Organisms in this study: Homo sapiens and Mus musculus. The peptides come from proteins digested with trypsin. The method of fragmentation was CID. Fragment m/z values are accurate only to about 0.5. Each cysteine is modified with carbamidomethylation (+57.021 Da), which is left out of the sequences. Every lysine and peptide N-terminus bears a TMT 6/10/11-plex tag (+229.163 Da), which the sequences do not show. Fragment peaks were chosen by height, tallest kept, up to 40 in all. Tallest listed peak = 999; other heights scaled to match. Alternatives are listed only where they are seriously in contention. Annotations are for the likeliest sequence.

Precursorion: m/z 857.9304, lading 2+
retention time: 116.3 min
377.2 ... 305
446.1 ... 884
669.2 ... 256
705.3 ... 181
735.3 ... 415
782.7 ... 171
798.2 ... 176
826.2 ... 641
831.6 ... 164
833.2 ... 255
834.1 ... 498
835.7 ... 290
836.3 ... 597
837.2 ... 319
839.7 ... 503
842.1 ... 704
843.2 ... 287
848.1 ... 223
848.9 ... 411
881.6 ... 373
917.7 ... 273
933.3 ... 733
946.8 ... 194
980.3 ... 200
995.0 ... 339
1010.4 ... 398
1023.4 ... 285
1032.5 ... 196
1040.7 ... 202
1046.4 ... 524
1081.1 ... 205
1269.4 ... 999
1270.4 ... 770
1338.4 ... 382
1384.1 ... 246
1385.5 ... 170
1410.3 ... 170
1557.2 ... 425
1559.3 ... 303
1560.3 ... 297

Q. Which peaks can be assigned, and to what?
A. 377.2 = y3+ +AMR; 669.2 = y5+ +YE; 881.6 = y7+ +VI; 1010.4 = y8+ +E; 1081.1 = y9+ +A; 1269.4 = y11+ +ST; 446.1 = b2+ +TD; 705.3 = b5+ +STA; 834.1 = b6+ +E; 933.3 = b7+ +V; 1046.4 = b8+ +I; 1338.4 = b10+ +YE; 848.9 = prec-H2O++; 1270.4 = y11+ isotope

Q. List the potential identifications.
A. TDSTAEVIYEAMR - confident

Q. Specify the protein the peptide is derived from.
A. DCC-interacting protein 13-beta (Appl2, Q8K3G9, Mus musculus), residues 504 to 516.

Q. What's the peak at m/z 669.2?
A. The ion observed at m/z 669.2 is y5+. It represents the last 5 residues (YEAMR), charge 1+.

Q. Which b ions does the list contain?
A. b2, b5, b6, b7, b8 and b10.